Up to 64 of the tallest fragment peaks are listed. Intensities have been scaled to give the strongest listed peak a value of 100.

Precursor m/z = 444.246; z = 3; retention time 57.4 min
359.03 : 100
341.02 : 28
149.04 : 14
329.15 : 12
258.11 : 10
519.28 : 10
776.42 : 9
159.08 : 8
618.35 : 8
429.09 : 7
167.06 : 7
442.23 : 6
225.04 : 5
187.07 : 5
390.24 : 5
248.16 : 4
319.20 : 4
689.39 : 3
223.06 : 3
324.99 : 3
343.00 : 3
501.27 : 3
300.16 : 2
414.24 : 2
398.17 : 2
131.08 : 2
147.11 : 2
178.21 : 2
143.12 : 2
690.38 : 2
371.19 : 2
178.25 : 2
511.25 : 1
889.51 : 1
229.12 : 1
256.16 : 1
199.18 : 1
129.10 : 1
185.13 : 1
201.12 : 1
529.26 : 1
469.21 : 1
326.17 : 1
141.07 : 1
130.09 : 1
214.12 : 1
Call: DAAALISAVEAATK
Probability: 0.99
PTMs: none
Elemental formula: C57H99N15O21
Explained intensity: 34%
Protein: Uncharacterized protein (I4F81_007885, A0ACC3C6G3)
Peak labels:
ion	m/z
b(4)	329.15
b(3)	258.11
y(5)	519.28
y(8)	776.42
a(2)	159.08
y(6)	618.35
b(5)	442.23
b(2)	187.07
y(4)	390.24
y(2)	248.16
y(3)	319.20
y(7)	689.39
y(5)-H2O	501.27
int(AVE)	300.16
a(5)	414.24
y(1)	147.11
int(AVEA)	371.19
y(9)	889.51
int(AAL)	256.16
y(1)-H2O	129.10
y(1)-NH3	130.09
int(AAA)	214.12

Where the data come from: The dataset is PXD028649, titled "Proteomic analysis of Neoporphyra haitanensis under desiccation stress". The specimen is from Pyropia haitanensis. Sample conditions: material: thalli; treatment: desiccation to 5% relative water content. Peptides were produced with trypsin as the protease. Acquired on Orbitrap Fusion Lumos with HCD.